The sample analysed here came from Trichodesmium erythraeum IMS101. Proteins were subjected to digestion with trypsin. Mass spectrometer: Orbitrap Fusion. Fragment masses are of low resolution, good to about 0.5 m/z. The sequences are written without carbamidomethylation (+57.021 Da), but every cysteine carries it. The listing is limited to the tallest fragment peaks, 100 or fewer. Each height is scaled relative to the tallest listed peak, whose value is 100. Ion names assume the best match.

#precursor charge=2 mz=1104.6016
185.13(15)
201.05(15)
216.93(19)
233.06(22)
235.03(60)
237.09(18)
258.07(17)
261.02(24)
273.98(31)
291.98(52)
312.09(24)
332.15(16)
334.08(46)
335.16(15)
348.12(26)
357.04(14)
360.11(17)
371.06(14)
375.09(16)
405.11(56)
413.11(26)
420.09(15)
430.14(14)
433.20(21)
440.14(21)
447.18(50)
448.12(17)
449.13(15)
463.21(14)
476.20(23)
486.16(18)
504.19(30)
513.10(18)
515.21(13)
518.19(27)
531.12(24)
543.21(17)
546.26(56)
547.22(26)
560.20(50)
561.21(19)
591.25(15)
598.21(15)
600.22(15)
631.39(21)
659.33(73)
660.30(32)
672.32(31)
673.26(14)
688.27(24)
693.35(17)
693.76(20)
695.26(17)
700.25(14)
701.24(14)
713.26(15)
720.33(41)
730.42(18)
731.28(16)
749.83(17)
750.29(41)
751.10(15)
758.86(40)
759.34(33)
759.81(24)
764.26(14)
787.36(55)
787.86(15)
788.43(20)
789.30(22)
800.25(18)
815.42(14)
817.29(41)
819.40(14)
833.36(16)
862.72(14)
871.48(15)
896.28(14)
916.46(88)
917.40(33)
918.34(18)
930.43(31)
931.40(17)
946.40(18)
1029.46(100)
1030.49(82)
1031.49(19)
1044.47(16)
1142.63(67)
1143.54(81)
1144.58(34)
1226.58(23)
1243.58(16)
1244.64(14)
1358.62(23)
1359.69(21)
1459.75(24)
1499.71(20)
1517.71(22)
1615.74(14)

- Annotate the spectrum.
  449.13: y4
334.08: b3 +VPH
433.20: b4 +V
546.26: b5 +L
659.33: b6 +L
787.36: b7 +Q
916.46: b8 +E
1029.46: b9 +I
1142.63: b10 +L
1243.58: b11 +T
1358.62: b12 +D
1459.75: b13 +T
758.86: b14++ +G
1615.74: b15 +V
1226.58: b11-NH3
1499.71: b14-NH3
631.39: a6
518.19: y5-H2O or a5
547.22: b5 iso1
660.30: b6 iso1
917.40: b8 iso1
1030.49: b9 iso1
1244.64: b11 iso1
1359.69: b12 iso1

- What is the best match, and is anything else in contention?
  VPHVLLQEILTDTGVGSM[Oxidation]IVA
Reliability: 99%
Alternatives: -

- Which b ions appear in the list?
  b3, b4, b5, b6, b7, b8, b9, b10, b11, b12, b13, b14 and b15.